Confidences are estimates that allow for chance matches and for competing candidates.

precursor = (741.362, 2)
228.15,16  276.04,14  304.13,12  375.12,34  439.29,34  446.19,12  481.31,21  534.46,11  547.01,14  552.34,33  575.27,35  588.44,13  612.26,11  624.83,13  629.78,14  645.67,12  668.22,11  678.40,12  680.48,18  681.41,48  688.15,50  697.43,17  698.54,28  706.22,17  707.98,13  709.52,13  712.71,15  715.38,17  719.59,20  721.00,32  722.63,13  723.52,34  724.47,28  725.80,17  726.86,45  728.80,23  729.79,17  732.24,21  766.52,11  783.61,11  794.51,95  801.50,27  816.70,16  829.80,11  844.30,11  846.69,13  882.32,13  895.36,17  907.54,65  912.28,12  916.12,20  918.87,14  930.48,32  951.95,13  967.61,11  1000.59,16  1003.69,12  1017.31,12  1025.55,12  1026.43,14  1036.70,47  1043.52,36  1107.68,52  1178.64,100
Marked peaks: 304.13 b2, 375.12 b3, 439.29 y3, 446.19 b4, 552.34 y4, 575.27 b5, 681.41 y5, 794.51 y6, 801.50 b7, 907.54 y7, 930.48 b8, 1025.55 b9-H2O, 1036.70 y8, 1043.52 b9, 1107.68 y9, 1178.64 y10
Possible sequences:
1) (cam)-DMAAEIIELYEK (0.70)

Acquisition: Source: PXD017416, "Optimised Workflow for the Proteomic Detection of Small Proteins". The biological material was derived from Bacillus subtilis subsp. subtilis str. 168. The sample: strain: 168 trp+; material: cells; extract: Lys-C digest; method: LTQ Orbitrap Elite, CID. Fragment ions were generated by CID. Fragment tolerance: 0.5 m/z.